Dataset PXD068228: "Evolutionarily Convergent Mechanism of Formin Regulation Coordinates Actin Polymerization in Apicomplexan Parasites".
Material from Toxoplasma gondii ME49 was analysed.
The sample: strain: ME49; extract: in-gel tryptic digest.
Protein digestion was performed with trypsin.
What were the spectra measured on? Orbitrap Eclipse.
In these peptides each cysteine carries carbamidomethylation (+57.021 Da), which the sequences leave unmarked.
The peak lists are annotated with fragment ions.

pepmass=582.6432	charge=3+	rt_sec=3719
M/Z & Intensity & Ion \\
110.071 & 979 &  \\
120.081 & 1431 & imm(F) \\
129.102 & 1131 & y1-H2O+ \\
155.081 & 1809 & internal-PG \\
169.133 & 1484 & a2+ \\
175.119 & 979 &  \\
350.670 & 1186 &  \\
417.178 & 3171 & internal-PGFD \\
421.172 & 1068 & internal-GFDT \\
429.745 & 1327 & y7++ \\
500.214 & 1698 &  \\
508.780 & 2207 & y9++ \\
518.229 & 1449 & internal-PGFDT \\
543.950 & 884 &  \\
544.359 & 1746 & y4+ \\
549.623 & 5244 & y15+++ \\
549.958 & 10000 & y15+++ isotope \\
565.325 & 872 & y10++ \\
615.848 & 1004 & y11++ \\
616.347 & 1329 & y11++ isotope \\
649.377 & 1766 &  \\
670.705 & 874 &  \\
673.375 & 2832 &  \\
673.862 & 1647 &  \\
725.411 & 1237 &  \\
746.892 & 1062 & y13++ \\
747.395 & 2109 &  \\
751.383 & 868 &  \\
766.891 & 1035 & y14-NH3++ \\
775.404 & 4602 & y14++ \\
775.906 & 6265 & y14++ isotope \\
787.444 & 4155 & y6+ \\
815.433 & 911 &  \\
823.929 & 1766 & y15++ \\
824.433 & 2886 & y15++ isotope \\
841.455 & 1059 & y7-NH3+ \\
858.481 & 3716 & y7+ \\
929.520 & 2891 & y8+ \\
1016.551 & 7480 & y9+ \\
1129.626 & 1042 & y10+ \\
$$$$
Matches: {"VPGFDTISAANEQLRK": "99%"}
Theoretical neutral mass: 1744.9108 Da | Error: -1.7 ppm | Share of listed intensity explained: 80% | Source protein: Rhoptry neck protein 2 (RON2, B6KV60) | Position in protein: 1093-1108 | Precursor neutral mass: 1744.908 Da | Order not shown by the fragments: F4-D5, N11-E12, Q13-K16